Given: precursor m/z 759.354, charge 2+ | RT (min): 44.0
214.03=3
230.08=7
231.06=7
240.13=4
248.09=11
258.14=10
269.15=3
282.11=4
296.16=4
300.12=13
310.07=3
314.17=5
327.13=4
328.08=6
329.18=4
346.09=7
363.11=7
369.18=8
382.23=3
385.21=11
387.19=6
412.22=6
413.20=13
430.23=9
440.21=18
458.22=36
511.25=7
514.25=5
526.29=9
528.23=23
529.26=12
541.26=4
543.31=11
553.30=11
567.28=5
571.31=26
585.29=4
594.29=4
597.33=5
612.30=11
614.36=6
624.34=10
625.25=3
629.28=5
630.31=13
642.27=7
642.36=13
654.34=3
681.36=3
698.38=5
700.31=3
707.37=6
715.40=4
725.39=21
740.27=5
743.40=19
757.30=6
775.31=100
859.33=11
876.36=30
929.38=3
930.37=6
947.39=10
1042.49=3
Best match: SGIEAIATPSDIDND, probability 99%
PTMs: none
Chemical formula: C62H100N16O28
Calculated mass: 1516.6893 Da
Explained intensity: 74%
Source protein: Lysozyme g-like protein 2 (LYG2, Q86SG7)
Residues: 181-195
Organism: Homo sapiens
Matched peaks: y7 = 775.31 | b5 = 458.22 | y8 = 876.36 | b6 = 571.31 | internal PSDID = 528.23 | b8-H2O = 725.39 | b8 = 743.40 | b5-H2O = 440.21 | internal PSDI = 413.20 | internal PSD = 300.12 | y2 = 248.09 | a6 = 543.31 | internal EAIA = 385.21 | y8-NH3 = 859.33 | b6-H2O = 553.30 | b3 = 258.14 | b7-H2O = 624.34 | y9 = 947.39 | a5 = 430.23 | b4-H2O = 369.18 | internal PSDIDN = 642.27 | y2-NH3 = 231.06 | y2-H2O = 230.08 | y3-NH3 = 346.09 | y3 = 363.11 | b4 = 387.19 | y7-H2O = 757.30 | y9-NH3 = 930.37 | internal IEA = 314.17 | a8 = 715.40 | internal IEA-H2O = 296.16 | b3-H2O = 240.13 | internal PSD-H2O = 282.11 | y9-H2O = 929.38

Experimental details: Species: Homo sapiens. Fragmentation | HCD.